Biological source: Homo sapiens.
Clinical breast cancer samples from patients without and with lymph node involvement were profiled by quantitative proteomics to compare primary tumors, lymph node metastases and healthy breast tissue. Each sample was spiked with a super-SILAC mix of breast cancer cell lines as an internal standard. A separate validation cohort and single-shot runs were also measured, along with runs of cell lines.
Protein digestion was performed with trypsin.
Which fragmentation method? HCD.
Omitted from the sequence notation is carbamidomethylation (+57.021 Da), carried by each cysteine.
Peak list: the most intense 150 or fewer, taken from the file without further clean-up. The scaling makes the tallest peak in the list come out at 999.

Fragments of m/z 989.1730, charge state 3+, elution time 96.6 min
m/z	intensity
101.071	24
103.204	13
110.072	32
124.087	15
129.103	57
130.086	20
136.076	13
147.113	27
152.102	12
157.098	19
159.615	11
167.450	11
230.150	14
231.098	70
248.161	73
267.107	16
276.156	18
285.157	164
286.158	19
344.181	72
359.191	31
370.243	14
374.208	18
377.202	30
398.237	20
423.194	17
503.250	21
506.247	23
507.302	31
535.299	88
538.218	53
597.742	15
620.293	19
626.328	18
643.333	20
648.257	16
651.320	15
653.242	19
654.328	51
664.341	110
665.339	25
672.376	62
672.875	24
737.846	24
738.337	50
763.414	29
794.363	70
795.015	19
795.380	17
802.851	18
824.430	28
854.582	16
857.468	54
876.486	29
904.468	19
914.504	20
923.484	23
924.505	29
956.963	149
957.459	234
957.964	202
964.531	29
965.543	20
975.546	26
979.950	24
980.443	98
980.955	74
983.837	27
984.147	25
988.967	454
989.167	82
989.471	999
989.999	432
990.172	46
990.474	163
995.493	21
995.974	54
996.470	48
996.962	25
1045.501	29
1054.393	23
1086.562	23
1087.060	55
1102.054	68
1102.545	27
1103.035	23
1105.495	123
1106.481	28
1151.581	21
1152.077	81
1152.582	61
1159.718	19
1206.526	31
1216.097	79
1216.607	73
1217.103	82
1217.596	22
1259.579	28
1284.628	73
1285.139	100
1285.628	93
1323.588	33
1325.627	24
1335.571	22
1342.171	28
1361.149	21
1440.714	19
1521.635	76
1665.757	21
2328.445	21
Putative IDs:
1. VGQLHEVLVRPDQLELTEDCKEETK, probability 0.99
Mods: only the fixed ones | Matched intensity: 31% | Bonds covered: 16 of 24 | Protein match: Epithelial splicing regulatory protein 1 (ESRP1, Q6NXG1) | Species: Homo sapiens
Annotated peaks: 101.071 imm. Q, 110.072 imm. H, 129.103 a2, 130.086 y1-NH3, 147.113 y1, 157.098 b2, 230.150 y2-H2O, 248.161 y2, 285.157 b3, 286.158 b3 iso1, 344.181 internal ELT, 359.191 y3-H2O, 370.243 a4, 377.202 y3, 398.237 b4, 506.247 y4, 507.302 a5, 535.299 b5, 664.341 b6, 665.339 b6 iso1, 672.376 b12^2+, 672.875 b12^2+ iso1, 763.414 b7, 794.363 y6, 857.468 b15^2+, 876.486 b8, 964.531 b17^2+, 975.546 b9, 989.167 prec^3+, 995.974 y16^2+, 996.470 y16^2+ iso1, 1045.501 y17^2+, 1086.562 b19^2+, 1087.060 b19^2+ iso1, 1102.054 y18^2+, 1151.581 y19^2+, 1216.097 y20^2+, 1216.607 y20^2+ iso1, 1217.103 y20^2+ iso2, 1217.596 y20^2+ iso3, 1284.628 y21^2+, 1285.139 y21^2+ iso1